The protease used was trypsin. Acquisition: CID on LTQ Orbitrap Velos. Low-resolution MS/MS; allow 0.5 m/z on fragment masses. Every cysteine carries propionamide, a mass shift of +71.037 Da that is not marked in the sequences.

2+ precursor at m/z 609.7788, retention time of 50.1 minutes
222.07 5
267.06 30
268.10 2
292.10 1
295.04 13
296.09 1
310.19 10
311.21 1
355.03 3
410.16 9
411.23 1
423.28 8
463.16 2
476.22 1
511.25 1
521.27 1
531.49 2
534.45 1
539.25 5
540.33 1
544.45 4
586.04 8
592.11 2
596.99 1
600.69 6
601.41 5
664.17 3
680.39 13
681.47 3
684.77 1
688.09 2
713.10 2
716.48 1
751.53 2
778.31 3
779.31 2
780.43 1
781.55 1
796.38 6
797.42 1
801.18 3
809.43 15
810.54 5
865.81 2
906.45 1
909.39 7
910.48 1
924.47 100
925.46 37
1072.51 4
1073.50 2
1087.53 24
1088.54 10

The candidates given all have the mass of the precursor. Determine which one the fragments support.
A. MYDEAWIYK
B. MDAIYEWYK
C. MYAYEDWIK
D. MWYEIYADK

A, i.e. MYDEAWIYK. Number of matched b and y ions: 14 for A, 5 for B, 6 for C and 3 for D.

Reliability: firm
Annotation: 310.19 -> y2 +YK, 423.28 -> y3 +I, 680.39 -> y5 +AW, 809.43 -> y6 +E, 924.47 -> y7 +D, 1087.53 -> y8 +Y, 544.45 -> y8++, 295.04 -> b2 +MY, 410.16 -> b3 +D, 539.25 -> b4 +E, 796.38 -> b6 +AW, 909.39 -> b7 +I, 1072.51 -> b8 +Y, 592.11 -> b5-H2O, 778.31 -> b6-H2O, 267.06 -> a2, 600.69 -> precursor-H2O++, 411.23 -> b3 iso1, 540.33 -> b4 iso1, 681.47 -> y5 iso1, 779.31 -> b6-H2O iso1, 797.42 -> b6 iso1, 810.54 -> y6 iso1, 910.48 -> b7 iso1, 925.46 -> y7 iso1, 1073.50 -> b8 iso1, 1088.54 -> y8 iso1